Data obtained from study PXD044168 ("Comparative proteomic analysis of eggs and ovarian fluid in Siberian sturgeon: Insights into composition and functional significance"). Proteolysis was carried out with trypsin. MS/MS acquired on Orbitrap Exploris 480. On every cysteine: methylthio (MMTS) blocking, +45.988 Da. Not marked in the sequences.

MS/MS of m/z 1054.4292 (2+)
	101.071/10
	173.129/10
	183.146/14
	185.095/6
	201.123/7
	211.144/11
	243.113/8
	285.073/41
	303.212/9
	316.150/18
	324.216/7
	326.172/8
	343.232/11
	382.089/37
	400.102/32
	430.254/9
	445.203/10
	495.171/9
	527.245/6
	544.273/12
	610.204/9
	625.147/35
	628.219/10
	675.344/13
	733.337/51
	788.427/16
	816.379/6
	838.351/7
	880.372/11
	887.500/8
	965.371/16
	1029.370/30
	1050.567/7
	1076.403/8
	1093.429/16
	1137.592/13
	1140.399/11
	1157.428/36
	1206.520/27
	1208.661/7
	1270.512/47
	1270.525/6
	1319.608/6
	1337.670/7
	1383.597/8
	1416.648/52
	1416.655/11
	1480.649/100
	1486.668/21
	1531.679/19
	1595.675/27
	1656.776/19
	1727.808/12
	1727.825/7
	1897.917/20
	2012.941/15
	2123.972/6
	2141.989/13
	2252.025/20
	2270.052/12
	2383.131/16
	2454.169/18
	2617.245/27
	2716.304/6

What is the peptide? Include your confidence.
CYSIDPILQCM[+15.9949]PGCSPVK (0.99)

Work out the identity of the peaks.
101.071 → imm. Q
173.129 → internal SI-CO
201.123 → internal SI
211.144 → internal PI
285.073 → a2
316.150 → internal SID
326.172 → internal IDP
343.232 → y3
382.089 → b3-H2O
400.102 → b3
495.171 → b4-H2O
610.204 → b5-H2O
733.337 → y7
816.379 → y8-CH4SO
838.351 → b7
880.372 → y8
965.371 → y9-CH4SO
1029.370 → y9
1093.429 → y10-CH4SO
1140.399 → y10-NH3
1157.428 → y10
1206.520 → y11-CH4SO
1270.512 → y11
1383.597 → y12
1416.648 → y13-CH4SO
1480.649 → y13
1531.679 → y14-CH4SO
1595.675 → y14

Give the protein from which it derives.
Guanylate cyclase (EOD39_8564, A0A662YZ26, Acipenser ruthenus), residues 2660 to 2677 (not unique: other genes encoding it, 1).

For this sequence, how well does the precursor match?
Theoretical m/z 1054.4297; mass error -0.5 ppm.

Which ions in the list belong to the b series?
b3 and b7.